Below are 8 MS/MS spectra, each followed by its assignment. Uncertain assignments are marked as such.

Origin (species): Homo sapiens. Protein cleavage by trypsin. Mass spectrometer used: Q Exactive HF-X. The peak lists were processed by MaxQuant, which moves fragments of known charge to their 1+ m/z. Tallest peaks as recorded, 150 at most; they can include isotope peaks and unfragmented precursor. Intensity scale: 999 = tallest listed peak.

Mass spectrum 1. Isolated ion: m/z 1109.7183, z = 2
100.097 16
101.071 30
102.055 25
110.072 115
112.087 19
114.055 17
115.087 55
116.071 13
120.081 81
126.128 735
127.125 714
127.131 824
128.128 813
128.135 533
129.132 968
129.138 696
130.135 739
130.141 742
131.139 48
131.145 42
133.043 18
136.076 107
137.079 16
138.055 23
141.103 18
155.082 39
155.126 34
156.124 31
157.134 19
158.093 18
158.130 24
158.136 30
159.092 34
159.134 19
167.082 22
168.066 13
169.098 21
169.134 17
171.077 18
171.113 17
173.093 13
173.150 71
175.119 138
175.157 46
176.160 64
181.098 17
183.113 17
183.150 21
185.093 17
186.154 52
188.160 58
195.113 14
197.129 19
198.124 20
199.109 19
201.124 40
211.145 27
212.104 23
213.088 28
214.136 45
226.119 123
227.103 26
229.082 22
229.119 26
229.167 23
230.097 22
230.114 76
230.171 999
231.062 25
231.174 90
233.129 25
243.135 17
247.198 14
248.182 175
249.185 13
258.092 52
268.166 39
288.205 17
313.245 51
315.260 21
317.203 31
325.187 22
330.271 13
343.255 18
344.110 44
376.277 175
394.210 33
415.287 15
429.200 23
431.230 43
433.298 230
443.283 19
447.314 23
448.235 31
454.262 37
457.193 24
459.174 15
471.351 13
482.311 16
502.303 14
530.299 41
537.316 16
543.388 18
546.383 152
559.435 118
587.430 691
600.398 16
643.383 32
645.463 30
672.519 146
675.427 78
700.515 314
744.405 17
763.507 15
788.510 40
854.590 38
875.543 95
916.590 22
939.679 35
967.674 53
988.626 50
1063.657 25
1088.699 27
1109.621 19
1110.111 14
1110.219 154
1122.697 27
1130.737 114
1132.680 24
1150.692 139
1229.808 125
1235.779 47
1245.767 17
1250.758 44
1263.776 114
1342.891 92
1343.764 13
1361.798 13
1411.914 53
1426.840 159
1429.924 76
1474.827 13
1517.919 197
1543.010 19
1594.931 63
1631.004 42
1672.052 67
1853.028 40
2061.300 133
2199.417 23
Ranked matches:
1. [TMT6plex]-K[TMT6plex]IPGIYVLSLEIGK[TMT6plex] via the M+1 peak (prob. 0.99)
Mods: a TMT 6/10/11-plex tag on the N-terminus, a TMT 6/10/11-plex tag on K1 and a TMT 6/10/11-plex tag on K14
Calculated monoisotopic mass: 2216.4117 Da
Organism: Homo sapiens
Observed mass: 2217.422 Da (M+1 peak)
Peak identities:
376.277	y1
433.298	y2
546.383	y3
675.427	y4
788.510	y5
875.543	y6
988.626	y7
1250.758	y9
1517.919	y12
1631.004	y13
587.430	b1
700.515	b2
854.590	b4
967.674	b5
1130.737	b6
1229.808	b7
1342.891	b8
1429.924	b9
1543.010	b10
1672.052	b11
415.287	y2-H2O
1411.914	b9-H2O
559.435	a1
672.519	a2
939.679	a5
155.082	internal PG
171.113	internal GI
183.113	internal LS-H2O
183.150	internal IP-CO
201.124	internal LS
211.145	internal IP
243.135	internal LE
268.166	internal IPG
431.230	internal PGIY
530.299	internal PGIYV
643.383	internal PGIYVL
102.055	Imm-E
136.076	Imm-Y
230.171	tag ion
126.128	reporter
127.125	reporter
127.131	reporter
128.128	reporter
128.135	reporter
129.132	reporter
129.138	reporter
130.135	reporter
130.141	reporter
131.139	reporter
131.145	reporter
137.079	Imm-Y isotope
231.174	tag ion isotope

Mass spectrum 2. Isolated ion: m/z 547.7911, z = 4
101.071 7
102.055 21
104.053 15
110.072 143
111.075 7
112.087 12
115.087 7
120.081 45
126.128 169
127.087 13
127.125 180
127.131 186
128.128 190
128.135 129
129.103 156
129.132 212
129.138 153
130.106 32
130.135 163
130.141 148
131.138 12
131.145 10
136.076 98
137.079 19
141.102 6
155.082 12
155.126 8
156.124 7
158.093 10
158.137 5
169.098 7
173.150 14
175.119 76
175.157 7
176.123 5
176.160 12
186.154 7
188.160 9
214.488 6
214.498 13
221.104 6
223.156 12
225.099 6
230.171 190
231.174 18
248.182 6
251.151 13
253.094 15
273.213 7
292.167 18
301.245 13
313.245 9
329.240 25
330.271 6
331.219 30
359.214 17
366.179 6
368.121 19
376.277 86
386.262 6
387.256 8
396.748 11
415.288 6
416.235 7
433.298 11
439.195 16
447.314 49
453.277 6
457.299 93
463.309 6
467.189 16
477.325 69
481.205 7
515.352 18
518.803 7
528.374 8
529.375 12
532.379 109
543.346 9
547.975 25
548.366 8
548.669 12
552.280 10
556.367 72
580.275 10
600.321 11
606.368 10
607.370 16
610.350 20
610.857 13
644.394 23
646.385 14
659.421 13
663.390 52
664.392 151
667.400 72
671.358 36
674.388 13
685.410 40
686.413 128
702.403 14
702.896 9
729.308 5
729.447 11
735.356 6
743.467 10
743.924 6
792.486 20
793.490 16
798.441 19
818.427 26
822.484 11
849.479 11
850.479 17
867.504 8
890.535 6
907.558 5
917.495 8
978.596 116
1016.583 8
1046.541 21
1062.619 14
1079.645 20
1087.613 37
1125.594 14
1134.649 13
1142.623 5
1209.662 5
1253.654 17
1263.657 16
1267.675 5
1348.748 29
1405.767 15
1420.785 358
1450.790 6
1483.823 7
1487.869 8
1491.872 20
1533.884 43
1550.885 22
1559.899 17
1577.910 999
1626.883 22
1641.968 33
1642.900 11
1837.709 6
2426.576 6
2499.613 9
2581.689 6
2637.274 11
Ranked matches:
1. VDDHLMGK[TMT6plex]QHMGYAK[TMT6plex] (prob. 0.90)
Mods: a TMT 6/10/11-plex tag on K8 and a TMT 6/10/11-plex tag on K15
Calculated monoisotopic mass: 2187.1335 Da
Organism: Homo sapiens
Observed mass: 2187.135 Da
Peak identities:
376.277	y1
447.314	y2
667.400	y4
798.441	y5
467.189	b4
580.275	b5
1125.594	b8
1253.654	b9
1046.541	y7-NH3
702.403	y8-NH3^2+
439.195	a4
552.280	a5
101.071	Imm-Q
104.053	Imm-M
110.072	Imm-H
136.076	Imm-Y
230.171	tag ion
126.128	reporter
127.125	reporter
127.131	reporter
128.128	reporter
128.135	reporter
129.132	reporter
129.138	reporter
130.135	reporter
130.141	reporter
131.138	reporter
131.145	reporter
111.075	Imm-H isotope
137.079	Imm-Y isotope
231.174	tag ion isotope

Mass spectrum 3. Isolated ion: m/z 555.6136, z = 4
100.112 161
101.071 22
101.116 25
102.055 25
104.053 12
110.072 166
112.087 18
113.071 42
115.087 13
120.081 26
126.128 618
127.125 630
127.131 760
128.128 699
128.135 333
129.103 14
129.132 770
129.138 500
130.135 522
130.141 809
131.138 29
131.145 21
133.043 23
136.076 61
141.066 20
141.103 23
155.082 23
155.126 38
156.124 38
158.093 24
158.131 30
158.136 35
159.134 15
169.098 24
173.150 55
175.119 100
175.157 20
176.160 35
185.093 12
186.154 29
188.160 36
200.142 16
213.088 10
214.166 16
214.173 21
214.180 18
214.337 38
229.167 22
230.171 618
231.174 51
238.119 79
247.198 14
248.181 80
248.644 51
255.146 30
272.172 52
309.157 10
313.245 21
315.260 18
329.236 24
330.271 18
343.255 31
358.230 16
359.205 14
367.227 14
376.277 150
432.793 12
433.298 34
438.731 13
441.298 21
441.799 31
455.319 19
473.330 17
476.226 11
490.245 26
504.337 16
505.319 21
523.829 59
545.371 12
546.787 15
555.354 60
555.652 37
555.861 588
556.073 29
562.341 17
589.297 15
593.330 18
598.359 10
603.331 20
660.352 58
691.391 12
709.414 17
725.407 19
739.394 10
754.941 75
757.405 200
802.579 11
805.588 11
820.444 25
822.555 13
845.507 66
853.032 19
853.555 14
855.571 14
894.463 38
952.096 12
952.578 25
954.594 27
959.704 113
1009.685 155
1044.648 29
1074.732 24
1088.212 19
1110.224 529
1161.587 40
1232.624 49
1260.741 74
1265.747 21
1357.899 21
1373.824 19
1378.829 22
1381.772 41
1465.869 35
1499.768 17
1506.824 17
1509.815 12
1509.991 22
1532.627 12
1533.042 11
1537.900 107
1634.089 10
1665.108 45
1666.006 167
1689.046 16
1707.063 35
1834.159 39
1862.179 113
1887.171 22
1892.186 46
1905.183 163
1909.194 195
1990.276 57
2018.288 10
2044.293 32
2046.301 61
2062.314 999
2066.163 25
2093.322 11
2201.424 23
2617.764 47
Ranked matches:
1. [TMT6plex]-KPMTTK[TMT6plex]DLLK[TMT6plex]K[TMT6plex] (prob. 0.55)
2. K[TMT6plex]PMTTK[TMT6plex]DLLK[TMT6plex]K[TMT6plex] (prob. 0.25)
Observed mass: 2218.425 Da
Peak identities, assuming the first:
376.277	y1
959.704	y4
1074.732	y5
1533.042	y7
1634.089	y8
545.371	y8^3+
1862.179	y10
455.319	b2
1260.741	b7
1373.824	b8
330.271	a1
1110.224	p^2+
104.053	Imm-M
230.171	tag ion
126.128	reporter
127.125	reporter
127.131	reporter
128.128	reporter
128.135	reporter
129.132	reporter
129.138	reporter
130.135	reporter
130.141	reporter
131.138	reporter
131.145	reporter
231.174	tag ion isotope

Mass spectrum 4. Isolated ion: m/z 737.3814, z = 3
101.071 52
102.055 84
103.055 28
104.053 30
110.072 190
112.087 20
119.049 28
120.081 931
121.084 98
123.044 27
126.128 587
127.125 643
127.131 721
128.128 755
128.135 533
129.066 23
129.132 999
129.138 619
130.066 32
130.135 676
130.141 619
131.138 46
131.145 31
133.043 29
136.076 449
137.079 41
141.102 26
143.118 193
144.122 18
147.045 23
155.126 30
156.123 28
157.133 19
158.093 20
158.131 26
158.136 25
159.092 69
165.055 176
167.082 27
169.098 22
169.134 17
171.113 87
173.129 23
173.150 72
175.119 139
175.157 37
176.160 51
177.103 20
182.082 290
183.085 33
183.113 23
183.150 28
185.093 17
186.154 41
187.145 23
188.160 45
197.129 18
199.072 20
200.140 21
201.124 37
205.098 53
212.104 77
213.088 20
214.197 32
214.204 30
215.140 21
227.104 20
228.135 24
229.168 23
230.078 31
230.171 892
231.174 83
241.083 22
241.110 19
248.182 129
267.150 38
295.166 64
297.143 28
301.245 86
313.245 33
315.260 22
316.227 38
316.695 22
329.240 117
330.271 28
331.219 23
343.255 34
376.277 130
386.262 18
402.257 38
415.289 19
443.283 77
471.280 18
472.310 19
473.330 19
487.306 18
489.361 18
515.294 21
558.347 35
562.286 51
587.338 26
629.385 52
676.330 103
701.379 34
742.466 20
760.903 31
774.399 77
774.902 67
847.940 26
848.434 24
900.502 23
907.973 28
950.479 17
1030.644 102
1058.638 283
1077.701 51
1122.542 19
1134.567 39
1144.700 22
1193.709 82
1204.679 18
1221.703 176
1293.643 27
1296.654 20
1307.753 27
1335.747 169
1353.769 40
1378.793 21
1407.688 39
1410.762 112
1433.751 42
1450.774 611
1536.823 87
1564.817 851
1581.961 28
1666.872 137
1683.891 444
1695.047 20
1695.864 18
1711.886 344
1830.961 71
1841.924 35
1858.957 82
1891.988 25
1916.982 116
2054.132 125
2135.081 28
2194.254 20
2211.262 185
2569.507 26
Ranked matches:
1. [TMT6plex]-VNSGNK[TMT6plex]YNDNFFGLY (prob. 0.99)
Mods: a TMT 6/10/11-plex tag on the N-terminus and a TMT 6/10/11-plex tag on K6
Calculated monoisotopic mass: 2209.1210 Da
Organism: Homo sapiens
Observed mass: 2209.122 Da
Peak identities:
182.082	y1
295.166	y2
329.240	b1
443.283	b2
587.338	b4
701.379	b5
1058.638	b6
1221.703	b7
1335.747	b8
1450.774	b9
1564.817	b10
1711.886	b11
1858.957	b12
1204.679	b7-NH3
1433.751	b9-NH3
774.399	b10-NH3^2+
847.940	b11-NH3^2+
1841.924	b12-NH3
301.245	a1
415.289	a2
1030.644	a6
1193.709	a7
1307.753	a8
1536.823	a10
1683.891	a11
1830.961	a12
143.118	internal GL-CO
171.113	internal GL
177.103	internal FG-CO
205.098	internal FG
230.078	internal ND
472.310	internal NK[TMT6plex]
120.081	Imm-F
136.076	Imm-Y
230.171	tag ion
126.128	reporter
127.125	reporter
127.131	reporter
128.128	reporter
128.135	reporter
129.132	reporter
129.138	reporter
130.135	reporter
130.141	reporter
131.138	reporter
131.145	reporter
121.084	Imm-F isotope
137.079	Imm-Y isotope
144.122	internal GL-CO isotope
183.085	y1 isotope
231.174	tag ion isotope
774.902	b10-NH3^2+ isotope
848.434	b11-NH3^2+ isotope

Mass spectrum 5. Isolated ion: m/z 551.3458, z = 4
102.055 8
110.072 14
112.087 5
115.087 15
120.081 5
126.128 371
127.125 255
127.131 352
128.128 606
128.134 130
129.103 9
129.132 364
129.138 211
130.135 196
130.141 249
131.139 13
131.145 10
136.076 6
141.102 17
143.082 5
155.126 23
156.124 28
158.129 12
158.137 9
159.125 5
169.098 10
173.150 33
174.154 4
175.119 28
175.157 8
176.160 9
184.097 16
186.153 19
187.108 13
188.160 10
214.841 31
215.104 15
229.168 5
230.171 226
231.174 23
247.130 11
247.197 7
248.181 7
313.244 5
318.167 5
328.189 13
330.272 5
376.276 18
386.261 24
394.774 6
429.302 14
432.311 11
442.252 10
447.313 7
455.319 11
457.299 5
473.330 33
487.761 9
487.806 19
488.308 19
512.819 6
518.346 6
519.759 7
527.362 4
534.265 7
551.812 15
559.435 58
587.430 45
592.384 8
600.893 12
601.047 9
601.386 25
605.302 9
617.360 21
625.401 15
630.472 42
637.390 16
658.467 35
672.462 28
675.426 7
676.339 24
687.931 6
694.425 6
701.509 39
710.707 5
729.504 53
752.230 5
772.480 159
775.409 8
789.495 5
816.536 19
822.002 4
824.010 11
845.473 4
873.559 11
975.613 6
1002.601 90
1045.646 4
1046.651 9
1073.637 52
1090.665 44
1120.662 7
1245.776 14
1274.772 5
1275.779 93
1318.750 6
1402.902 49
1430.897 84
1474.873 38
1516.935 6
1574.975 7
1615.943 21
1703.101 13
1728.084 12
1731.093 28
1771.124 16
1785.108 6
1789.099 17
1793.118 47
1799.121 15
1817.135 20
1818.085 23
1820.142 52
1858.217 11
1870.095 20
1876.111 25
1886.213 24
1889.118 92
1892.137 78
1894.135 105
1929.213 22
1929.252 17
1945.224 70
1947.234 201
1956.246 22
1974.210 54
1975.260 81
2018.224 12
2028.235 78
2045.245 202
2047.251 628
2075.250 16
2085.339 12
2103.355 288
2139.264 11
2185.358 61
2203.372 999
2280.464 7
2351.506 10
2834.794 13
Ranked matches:
1. [TMT6plex]-K[TMT6plex]AASGEAK[TMT6plex]PK[Succinyl]AK[TMT6plex] (prob. 0.40)
Observed mass: 2201.354 Da
Peak identities:
376.276	y1
447.313	y2
675.426	y3
772.480	y4
600.893	y6^2+
1615.943	y11
587.430	b1
658.467	b2
729.504	b3
816.536	b4
873.559	b5
1002.601	b6
1073.637	b7
1430.897	b8
429.302	y2-H2O
592.384	y6-NH3^2+
559.435	a1
630.472	a2
701.509	a3
1045.646	a7
1402.902	a8
102.055	Imm-E
230.171	tag ion
126.128	reporter
127.125	reporter
127.131	reporter
128.128	reporter
128.134	reporter
129.132	reporter
129.138	reporter
130.135	reporter
130.141	reporter
131.139	reporter
131.145	reporter
231.174	tag ion isotope

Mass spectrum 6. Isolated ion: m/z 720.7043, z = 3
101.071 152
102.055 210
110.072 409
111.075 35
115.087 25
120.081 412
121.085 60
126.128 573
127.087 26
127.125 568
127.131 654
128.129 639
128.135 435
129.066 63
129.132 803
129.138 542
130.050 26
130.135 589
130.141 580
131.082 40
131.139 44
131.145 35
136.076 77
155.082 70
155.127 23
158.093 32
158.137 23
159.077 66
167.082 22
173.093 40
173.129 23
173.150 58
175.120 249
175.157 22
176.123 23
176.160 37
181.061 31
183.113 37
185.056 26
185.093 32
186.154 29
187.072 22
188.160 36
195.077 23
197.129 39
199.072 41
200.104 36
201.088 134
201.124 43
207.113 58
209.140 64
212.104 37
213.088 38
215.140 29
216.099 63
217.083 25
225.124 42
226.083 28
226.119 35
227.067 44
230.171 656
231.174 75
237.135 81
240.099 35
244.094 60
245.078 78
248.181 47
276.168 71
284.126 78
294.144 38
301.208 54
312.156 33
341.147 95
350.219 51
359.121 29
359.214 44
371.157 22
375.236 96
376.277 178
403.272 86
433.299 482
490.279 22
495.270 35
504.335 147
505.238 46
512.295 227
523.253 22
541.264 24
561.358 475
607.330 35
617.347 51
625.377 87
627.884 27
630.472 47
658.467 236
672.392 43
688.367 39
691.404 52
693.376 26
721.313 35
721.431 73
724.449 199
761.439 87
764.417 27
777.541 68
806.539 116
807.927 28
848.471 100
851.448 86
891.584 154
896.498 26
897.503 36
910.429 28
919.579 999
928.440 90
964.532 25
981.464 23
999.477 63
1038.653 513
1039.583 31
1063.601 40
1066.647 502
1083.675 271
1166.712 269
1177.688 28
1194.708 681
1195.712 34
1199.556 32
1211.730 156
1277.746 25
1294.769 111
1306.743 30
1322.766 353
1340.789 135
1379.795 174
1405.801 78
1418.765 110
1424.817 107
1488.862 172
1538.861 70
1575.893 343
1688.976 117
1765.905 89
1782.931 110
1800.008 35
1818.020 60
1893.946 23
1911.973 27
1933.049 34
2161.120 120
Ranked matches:
1. GPADSLSTAAGAAELSAEGAGK[TMT6plex] (prob. 0.90)
Mods: a TMT 6/10/11-plex tag on K22
Calculated monoisotopic mass: 2159.0909 Da
Organism: Homo sapiens
Observed mass: 2159.091 Da
Peak identities:
376.277	y1
433.299	y2
504.335	y3
561.358	y4
761.439	y6
848.471	y7
155.082	b2
226.119	b3
341.147	b4
541.264	b6
928.440	b11
999.477	b12
1199.556	b14
672.392	y5-H2O
523.253	b6-H2O
910.429	b11-H2O
981.464	b12-H2O
102.055	Imm-E
230.171	tag ion
126.128	reporter
127.125	reporter
127.131	reporter
128.129	reporter
128.135	reporter
129.132	reporter
129.138	reporter
130.135	reporter
130.141	reporter
131.139	reporter
131.145	reporter
231.174	tag ion isotope

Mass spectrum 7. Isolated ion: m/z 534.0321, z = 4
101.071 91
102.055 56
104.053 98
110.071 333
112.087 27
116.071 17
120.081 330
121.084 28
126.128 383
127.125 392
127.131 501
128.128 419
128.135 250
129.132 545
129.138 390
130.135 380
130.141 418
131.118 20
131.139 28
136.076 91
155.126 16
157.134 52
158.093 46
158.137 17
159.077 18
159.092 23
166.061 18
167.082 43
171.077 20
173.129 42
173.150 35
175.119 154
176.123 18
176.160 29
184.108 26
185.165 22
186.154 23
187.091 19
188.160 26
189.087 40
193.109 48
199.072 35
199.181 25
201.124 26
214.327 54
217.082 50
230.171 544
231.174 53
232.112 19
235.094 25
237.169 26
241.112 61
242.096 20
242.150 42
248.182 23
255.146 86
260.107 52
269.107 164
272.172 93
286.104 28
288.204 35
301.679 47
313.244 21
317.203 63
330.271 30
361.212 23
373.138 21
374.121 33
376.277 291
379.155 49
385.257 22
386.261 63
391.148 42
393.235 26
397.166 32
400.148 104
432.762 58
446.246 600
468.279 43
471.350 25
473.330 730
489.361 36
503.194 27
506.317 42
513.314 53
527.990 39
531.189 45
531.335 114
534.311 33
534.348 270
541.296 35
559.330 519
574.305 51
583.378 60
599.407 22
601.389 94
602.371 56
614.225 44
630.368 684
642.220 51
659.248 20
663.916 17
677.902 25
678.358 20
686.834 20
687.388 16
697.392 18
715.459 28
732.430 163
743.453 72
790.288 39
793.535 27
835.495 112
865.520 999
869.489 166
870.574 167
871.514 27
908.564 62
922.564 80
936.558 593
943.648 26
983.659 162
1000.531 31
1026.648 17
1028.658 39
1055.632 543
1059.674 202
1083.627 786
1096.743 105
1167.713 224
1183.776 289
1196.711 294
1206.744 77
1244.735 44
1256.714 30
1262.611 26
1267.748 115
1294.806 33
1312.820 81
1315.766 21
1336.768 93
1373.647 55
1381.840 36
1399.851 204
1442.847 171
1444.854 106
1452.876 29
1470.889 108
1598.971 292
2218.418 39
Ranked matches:
1. [TMT6plex]-SEIAIQMMMHMQPK[TMT6plex] (prob. 0.99)
Mods: a TMT 6/10/11-plex tag on the N-terminus and a TMT 6/10/11-plex tag on K14
Calculated monoisotopic mass: 2132.1020 Da
Organism: Homo sapiens
Observed mass: 2132.099 Da
Peak identities:
376.277	y1
473.330	y2
237.169	y2^2+
601.389	y3
732.430	y4
869.489	y5
1000.531	y6
1262.611	y8
317.203	b1
446.246	b2
559.330	b3
630.368	b4
743.453	b5
871.514	b6
583.378	y3-H2O
1373.647	y9-NH3
531.335	a3
602.371	a4
715.459	a5
391.148	internal QMM
397.166	internal HMQ
400.148	internal MMH
531.189	internal MMMH
101.071	Imm-Q
102.055	Imm-E
104.053	Imm-M
110.071	Imm-H
230.171	tag ion
126.128	reporter
127.125	reporter
127.131	reporter
128.128	reporter
128.135	reporter
129.132	reporter
129.138	reporter
130.135	reporter
130.141	reporter
131.139	reporter
231.174	tag ion isotope

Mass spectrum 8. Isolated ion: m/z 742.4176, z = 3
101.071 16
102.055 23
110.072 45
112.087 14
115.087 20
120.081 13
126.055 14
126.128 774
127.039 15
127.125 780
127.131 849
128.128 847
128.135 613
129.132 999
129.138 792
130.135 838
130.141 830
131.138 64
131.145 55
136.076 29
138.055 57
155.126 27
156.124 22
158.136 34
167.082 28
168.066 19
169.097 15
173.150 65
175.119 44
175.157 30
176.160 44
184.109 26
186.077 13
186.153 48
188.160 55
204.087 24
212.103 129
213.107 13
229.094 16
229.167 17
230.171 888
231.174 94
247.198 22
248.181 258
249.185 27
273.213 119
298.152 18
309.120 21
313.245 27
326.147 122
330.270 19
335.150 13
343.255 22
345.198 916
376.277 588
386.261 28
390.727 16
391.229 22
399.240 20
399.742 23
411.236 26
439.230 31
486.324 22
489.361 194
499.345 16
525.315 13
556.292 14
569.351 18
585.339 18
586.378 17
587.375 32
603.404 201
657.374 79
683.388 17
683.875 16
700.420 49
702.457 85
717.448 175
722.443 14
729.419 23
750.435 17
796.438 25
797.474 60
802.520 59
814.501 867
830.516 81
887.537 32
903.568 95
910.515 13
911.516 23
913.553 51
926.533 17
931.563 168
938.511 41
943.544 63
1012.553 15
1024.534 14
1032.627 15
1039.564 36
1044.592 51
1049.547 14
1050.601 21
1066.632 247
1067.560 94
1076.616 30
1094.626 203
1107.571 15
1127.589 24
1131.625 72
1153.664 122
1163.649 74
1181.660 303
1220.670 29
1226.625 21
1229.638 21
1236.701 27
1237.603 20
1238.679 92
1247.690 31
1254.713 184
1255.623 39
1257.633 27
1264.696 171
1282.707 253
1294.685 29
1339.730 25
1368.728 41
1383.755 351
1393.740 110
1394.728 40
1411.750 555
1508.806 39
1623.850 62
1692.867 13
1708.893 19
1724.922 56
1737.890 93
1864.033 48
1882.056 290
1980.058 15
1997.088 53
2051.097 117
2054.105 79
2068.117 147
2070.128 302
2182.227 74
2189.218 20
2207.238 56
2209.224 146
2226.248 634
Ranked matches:
1. [TMT6plex]-N[Deamidated]K[TMT6plex]QTYSTEPNNLK[TMT6plex] (prob. 0.99)
Mods: a TMT 6/10/11-plex tag on the N-terminus, deamidation on N1, a TMT 6/10/11-plex tag on K2 and a TMT 6/10/11-plex tag on K13
Calculated monoisotopic mass: 2224.2308 Da
Organism: Homo sapiens
Observed mass: 2224.231 Da
Peak identities:
376.277	y1
489.361	y2
603.404	y3
717.448	y4
814.501	y5
943.544	y6
1044.592	y7
1131.625	y8
1294.685	y9
345.198	b1
702.457	b2
830.516	b3
931.563	b4
1094.626	b5
1181.660	b6
1282.707	b7
1411.750	b8
1508.806	b9
586.378	y3-NH3
700.420	y4-NH3
797.474	y5-NH3
399.240	y5-NH3^2+
1864.033	y12-NH3
913.553	b4-H2O
1076.616	b5-H2O
1163.649	b6-H2O
1264.696	b7-H2O
1393.740	b8-H2O
802.520	a3
903.568	a4
1066.632	a5
1153.664	a6
1254.713	a7
1383.755	a8
184.109	internal PN-CO
212.103	internal PN
229.094	internal NN
326.147	internal PNN
439.230	internal PNNL
486.324	internal K[TMT6plex]Q
587.375	internal K[TMT6plex]QT
750.435	internal K[TMT6plex]QTY
101.071	Imm-Q
102.055	Imm-E
136.076	Imm-Y
230.171	tag ion
126.128	reporter
127.125	reporter
127.131	reporter
128.128	reporter
128.135	reporter
129.132	reporter
129.138	reporter
130.135	reporter
130.141	reporter
131.138	reporter
131.145	reporter
213.107	internal PN isotope
231.174	tag ion isotope